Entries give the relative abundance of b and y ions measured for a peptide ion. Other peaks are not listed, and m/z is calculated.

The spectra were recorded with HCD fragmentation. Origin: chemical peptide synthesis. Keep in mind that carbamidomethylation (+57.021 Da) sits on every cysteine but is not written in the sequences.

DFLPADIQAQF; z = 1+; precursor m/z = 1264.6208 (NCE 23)
(889.441 m/z, 100) (y8)
(1099.542 m/z, 60) (b10)
(971.483 m/z, 58) (b9)
(772.388 m/z, 43) (b7)
(900.446 m/z, 40) (b8)
(1002.525 m/z, 28) (y9)
(493.241 m/z, 15) (y4)
(659.304 m/z, 10) (b6)
(606.325 m/z, 7) (y5)
(721.352 m/z, 4) (y6)
(544.277 m/z, 3) (b5)
(294.145 m/z, 2) (y2)
(365.182 m/z, 2) (y3)
(376.187 m/z, 2) (b3)

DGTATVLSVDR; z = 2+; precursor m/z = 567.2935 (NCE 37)
(589.330 m/z, 100) (y5)
(789.446 m/z, 76) (y7)
(476.246 m/z, 55) (y4)
(688.399 m/z, 52) (y6)
(175.119 m/z, 49) (y1)
(860.484 m/z, 37) (y8)
(274.103 m/z, 26) (b3)
(173.056 m/z, 10) (b2)
(389.214 m/z, 10) (y3)
(290.146 m/z, 7) (y2)
(345.140 m/z, 3) (b4)
(446.188 m/z, 3) (b5)
(961.531 m/z, 2) (y9)

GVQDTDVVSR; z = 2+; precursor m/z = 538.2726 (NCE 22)
(460.228 m/z, 100) (y8++)
(791.389 m/z, 46) (y7)
(919.448 m/z, 26) (y8)
(157.097 m/z, 21) (b2)
(285.156 m/z, 18) (b3)
(676.362 m/z, 15) (y6)
(361.219 m/z, 14) (y3)
(575.315 m/z, 14) (y5)
(262.151 m/z, 12) (y2)
(501.230 m/z, 6) (b5)
(400.183 m/z, 5) (b4)
(715.326 m/z, 3) (b7)
(814.394 m/z, 3) (b8)
(175.119 m/z, 2) (y1)
(509.762 m/z, 2) (y9++)
(616.257 m/z, 2) (b6)
(901.426 m/z, 2) (b9)

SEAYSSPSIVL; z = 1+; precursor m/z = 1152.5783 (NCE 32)
(288.119 m/z, 100) (b3)
(528.339 m/z, 88) (y5)
(217.082 m/z, 44) (b2)
(451.182 m/z, 25) (b4)
(625.246 m/z, 16) (b6)
(538.214 m/z, 14) (b5)
(231.170 m/z, 13) (y2)
(344.254 m/z, 8) (y3)
(615.371 m/z, 7) (y6)
(809.331 m/z, 5) (b8)
(922.415 m/z, 4) (b9)

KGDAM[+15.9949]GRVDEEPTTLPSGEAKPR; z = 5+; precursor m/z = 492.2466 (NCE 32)
(421.230 m/z, 100) (y8++)
(602.767 m/z, 31) (b11++)
(538.245 m/z, 16) (b10++)
(272.172 m/z, 13) (y2)
(841.453 m/z, 12) (y8)
(744.400 m/z, 10) (y7)
(372.704 m/z, 9) (y7++)
(473.724 m/z, 9) (b9++)
(477.772 m/z, 9) (y9++)
(281.156 m/z, 8) (y8+++)
(471.304 m/z, 8) (y4)
(418.566 m/z, 7) (y12+++)
(657.368 m/z, 7) (y6)
(236.156 m/z, 6) (y4++)
(329.188 m/z, 4) (y6++)
(528.296 m/z, 4) (y10++)
(175.119 m/z, 3) (y1)
(400.267 m/z, 3) (y3)
(301.151 m/z, 2) (b3)
(578.820 m/z, 2) (y11++)
(600.346 m/z, 2) (y5)
(752.341 m/z, 2) (b14++)
(627.346 m/z, 1) (y12++)
(651.293 m/z, 1) (b12++)
(701.817 m/z, 1) (b13++)

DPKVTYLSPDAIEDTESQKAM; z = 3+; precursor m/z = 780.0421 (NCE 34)
(213.087 m/z, 100) (b2)
(904.477 m/z, 85) (b8)
(150.058 m/z, 66) (y1)
(817.445 m/z, 56) (b7)
(1038.441 m/z, 52) (y9)
(349.190 m/z, 50) (y3)
(909.398 m/z, 44) (y8)
(564.281 m/z, 39) (y5)
(704.361 m/z, 38) (b6)
(1187.594 m/z, 28) (b11)
(541.298 m/z, 27) (b5)
(221.095 m/z, 23) (y2)
(440.250 m/z, 23) (b4)
(794.371 m/z, 21) (y7)
(341.182 m/z, 18) (b3)
(693.324 m/z, 18) (y6)
(477.249 m/z, 15) (y4)
(594.301 m/z, 15) (b11++)
(1151.525 m/z, 14) (y10)
(1001.530 m/z, 12) (b9)
(717.824 m/z, 10) (y13++)
(558.782 m/z, 8) (b10++)
(1116.557 m/z, 8) (b10)
(452.742 m/z, 7) (b8++)
(1222.562 m/z, 7) (y11)

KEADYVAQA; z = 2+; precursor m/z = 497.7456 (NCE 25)
(706.341 m/z, 100) (b6)
(777.378 m/z, 66) (b7)
(607.272 m/z, 29) (b5)
(389.193 m/z, 27) (b7++)
(218.114 m/z, 22) (y2)
(353.674 m/z, 13) (b6++)
(289.151 m/z, 11) (y3)
(905.436 m/z, 10) (b8)
(444.209 m/z, 5) (b4)
(453.222 m/z, 4) (b8++)
(329.182 m/z, 3) (b3)
(388.219 m/z, 2) (y4)

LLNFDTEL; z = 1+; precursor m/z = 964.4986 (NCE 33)
(341.218 m/z, 100) (b3)
(227.175 m/z, 64) (b2)
(488.287 m/z, 14) (b4)
(603.314 m/z, 13) (b5)
(362.192 m/z, 9) (y3)
(704.361 m/z, 7) (b6)
(833.404 m/z, 6) (b7)
(261.145 m/z, 4) (y2)
(477.219 m/z, 4) (y4)
(624.288 m/z, 4) (y5)
(132.102 m/z, 2) (y1)
(738.330 m/z, 1) (y6)

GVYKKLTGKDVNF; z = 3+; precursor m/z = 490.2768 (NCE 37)
(166.086 m/z, 100) (y1)
(157.097 m/z, 35) (b2)
(545.816 m/z, 23) (b10++)
(595.351 m/z, 15) (b11++)
(488.303 m/z, 13) (b9++)
(280.129 m/z, 10) (y2)
(576.350 m/z, 9) (b5)
(689.434 m/z, 9) (b6)
(320.160 m/z, 8) (b3)
(575.335 m/z, 8) (y10++)
(780.389 m/z, 7) (y7)
(679.341 m/z, 5) (y6)
(1021.568 m/z, 5) (y9)
(790.482 m/z, 4) (b7)
(652.372 m/z, 3) (b12++)
(893.473 m/z, 3) (y8)
(345.221 m/z, 2) (b6++)
(448.255 m/z, 2) (b4)
(511.287 m/z, 2) (y9++)
(622.320 m/z, 2) (y5)
(656.867 m/z, 2) (y11++)
(847.504 m/z, 2) (b8)
(975.599 m/z, 2) (b9)
(1090.625 m/z, 2) (b10)

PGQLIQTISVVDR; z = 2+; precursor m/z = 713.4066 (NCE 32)
(917.505 m/z, 100) (y8)
(283.140 m/z, 90) (b3)
(1030.589 m/z, 77) (y9)
(396.224 m/z, 56) (b4)
(789.446 m/z, 43) (y7)
(1143.673 m/z, 38) (y10)
(175.119 m/z, 27) (y1)
(575.315 m/z, 27) (y5)
(688.399 m/z, 19) (y6)
(509.308 m/z, 16) (b5)
(1328.753 m/z, 14) (y12)
(389.214 m/z, 9) (y3)
(155.081 m/z, 6) (b2)
(488.283 m/z, 6) (y4)
(637.367 m/z, 6) (b6)
(290.146 m/z, 5) (y2)
(1271.732 m/z, 2) (y11)
(738.414 m/z, 1) (b7)

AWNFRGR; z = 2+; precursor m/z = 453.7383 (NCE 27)
(258.124 m/z, 100) (b2)
(418.220 m/z, 48) (y6++)
(649.353 m/z, 41) (y5)
(175.119 m/z, 32) (y1)
(232.140 m/z, 25) (y2)
(325.180 m/z, 23) (y5++)
(732.358 m/z, 16) (b6)
(372.167 m/z, 14) (b3)
(268.159 m/z, 7) (y4++)
(675.336 m/z, 7) (b5)
(535.310 m/z, 5) (y4)

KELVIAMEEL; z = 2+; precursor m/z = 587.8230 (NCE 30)
(132.102 m/z, 100) (y1)
(914.502 m/z, 80) (b8)
(654.419 m/z, 70) (b6)
(583.381 m/z, 69) (b5)
(785.459 m/z, 69) (b7)
(1043.544 m/z, 64) (b9)
(470.297 m/z, 43) (b4)
(261.145 m/z, 20) (y2)
(371.229 m/z, 20) (b3)
(258.145 m/z, 17) (b2)
(390.187 m/z, 16) (y3)
(521.228 m/z, 8) (y4)
(592.265 m/z, 7) (y5)
(327.713 m/z, 6) (b6++)
(457.754 m/z, 3) (b8++)